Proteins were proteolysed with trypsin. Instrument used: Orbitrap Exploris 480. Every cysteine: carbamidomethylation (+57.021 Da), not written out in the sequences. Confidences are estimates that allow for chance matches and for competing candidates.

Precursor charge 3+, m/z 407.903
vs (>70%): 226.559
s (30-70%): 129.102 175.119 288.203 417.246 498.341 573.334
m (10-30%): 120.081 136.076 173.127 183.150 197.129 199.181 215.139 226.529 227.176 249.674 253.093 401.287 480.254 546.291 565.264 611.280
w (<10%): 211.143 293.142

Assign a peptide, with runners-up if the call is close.
SVHDTALPIIR (confidence 99%)

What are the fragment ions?
175.119,y1
249.674,y4 2+
288.203,y2
401.287,y3
498.341,y4
611.280,b6